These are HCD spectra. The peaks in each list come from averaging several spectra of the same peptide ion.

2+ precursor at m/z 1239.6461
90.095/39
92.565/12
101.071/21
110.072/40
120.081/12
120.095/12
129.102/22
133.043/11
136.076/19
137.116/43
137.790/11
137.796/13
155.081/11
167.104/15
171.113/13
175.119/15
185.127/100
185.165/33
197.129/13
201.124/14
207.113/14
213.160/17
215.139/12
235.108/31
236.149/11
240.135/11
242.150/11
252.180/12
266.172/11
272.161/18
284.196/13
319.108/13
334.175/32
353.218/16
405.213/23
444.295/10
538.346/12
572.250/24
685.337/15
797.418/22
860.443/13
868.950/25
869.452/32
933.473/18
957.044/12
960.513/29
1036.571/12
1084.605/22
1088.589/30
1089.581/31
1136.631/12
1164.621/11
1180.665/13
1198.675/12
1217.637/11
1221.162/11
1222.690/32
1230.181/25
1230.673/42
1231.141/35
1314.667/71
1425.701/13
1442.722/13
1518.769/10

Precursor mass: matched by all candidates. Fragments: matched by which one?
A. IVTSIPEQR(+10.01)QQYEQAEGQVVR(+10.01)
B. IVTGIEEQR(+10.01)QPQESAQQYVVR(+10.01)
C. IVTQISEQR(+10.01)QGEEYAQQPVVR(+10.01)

B

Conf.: almost certain
Fragment assignments:
m/z 101.071: imm(Q)
m/z 136.076: imm(Y)
m/z 171.113: int. GI
m/z 185.127: y1
m/z 185.165: a2
m/z 201.124: int. VT
m/z 213.160: b2
m/z 272.161: int. TGI
m/z 284.196: y2
m/z 353.218: b4-18
m/z 860.443: y14-17^2
m/z 868.950: y14^2
m/z 869.452: y14^2+i
m/z 933.473: y15^2
m/z 960.513: y8
m/z 1036.571: b9
m/z 1136.631: a10
m/z 1164.621: b10
m/z 1231.141: p-17^2
m/z 1314.667: y11
m/z 1425.701: y12-17
m/z 1442.722: y12
m/z 1518.769: b13